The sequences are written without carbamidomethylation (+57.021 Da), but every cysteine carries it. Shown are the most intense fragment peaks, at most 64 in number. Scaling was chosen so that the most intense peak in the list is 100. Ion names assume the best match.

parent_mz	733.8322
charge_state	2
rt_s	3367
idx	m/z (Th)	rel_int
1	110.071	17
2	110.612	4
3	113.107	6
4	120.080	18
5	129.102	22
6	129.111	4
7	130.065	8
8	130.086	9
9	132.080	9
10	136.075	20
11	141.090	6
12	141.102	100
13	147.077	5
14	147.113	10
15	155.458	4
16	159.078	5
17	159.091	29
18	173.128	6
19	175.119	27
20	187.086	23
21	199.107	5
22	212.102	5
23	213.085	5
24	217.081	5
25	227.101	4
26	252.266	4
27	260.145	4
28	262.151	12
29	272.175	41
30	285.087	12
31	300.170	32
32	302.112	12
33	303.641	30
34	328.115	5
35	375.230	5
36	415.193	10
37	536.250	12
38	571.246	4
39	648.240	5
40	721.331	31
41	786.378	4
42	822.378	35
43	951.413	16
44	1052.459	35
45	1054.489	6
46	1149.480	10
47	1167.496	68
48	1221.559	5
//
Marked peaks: 175.119: y1 +R; 262.151: y2 +S; 375.230: y3 +I; 721.331: y6 +GQ[+0.9840]C; 822.378: y7 +T; 951.413: y8 +E; 1052.459: y9 +T; 1167.496: y10 +D; 300.170: b2 +LW; 415.193: b3 +D; 1149.480: y10-H2O; 272.175: a2; 159.078: int TG; 217.081: int DT; 302.112: int WD; 159.091: Imm-W
Best match: LWDTETGQ[+0.9840]CISR
Confidence: 0.85
Mods: deamidation on Q8
Intensity explained: 50%
Bonds covered: 8 of 11
Measured neutral mass: 1465.650 Da

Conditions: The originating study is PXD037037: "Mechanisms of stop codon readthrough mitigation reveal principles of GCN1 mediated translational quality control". Organisms in this study: Caenorhabditis elegans and Homo sapiens. enzyme=trypsin. The measurements used Q Exactive HF as the mass spectrometer and HCD for fragmentation.